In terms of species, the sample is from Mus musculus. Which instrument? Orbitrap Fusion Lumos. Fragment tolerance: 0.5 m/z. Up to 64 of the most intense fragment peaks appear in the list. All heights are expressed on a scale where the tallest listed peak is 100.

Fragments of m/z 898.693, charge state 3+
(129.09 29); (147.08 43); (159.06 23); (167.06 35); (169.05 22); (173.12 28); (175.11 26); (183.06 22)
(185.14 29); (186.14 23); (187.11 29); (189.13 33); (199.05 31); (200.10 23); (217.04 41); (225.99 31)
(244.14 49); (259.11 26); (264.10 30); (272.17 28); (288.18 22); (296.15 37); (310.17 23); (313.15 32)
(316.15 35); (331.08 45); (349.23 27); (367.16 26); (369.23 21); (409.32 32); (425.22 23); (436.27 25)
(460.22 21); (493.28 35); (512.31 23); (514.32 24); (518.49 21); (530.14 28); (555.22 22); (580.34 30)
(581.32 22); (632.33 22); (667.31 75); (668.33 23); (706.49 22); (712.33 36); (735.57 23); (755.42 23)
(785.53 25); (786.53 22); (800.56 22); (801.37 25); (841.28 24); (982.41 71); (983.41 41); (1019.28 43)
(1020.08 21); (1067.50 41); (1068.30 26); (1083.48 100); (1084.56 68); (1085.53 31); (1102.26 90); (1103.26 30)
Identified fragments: y(1) at 147.08, y(3) at 349.23, y(3)++ at 175.11, y(4) at 436.27, y(5) at 493.28, y(6) at 580.34, y(7) at 667.31, y(10) at 982.41, y(11) at 1083.48, b(2) at 217.04, b(3) at 331.08, b(4) at 460.22, y(1)-H2O at 129.09, b(2)-H2O at 199.05, b(3)-H2O at 313.15, b(5)-NH3 at 530.14, a(2) at 189.13, a(6) at 632.33, y(7) iso1 at 668.33, y(10) iso1 at 983.41, y(11) iso1 at 1084.56
Proposed sequence: SENESLS[Phospho]PEESENVTGEESSGSMAK, 80%; alternatively SENESLSPEES[Phospho]ENVTGEESSGSMAK, 15%
Species: Mus musculus
Observed mass: 2693.057 Da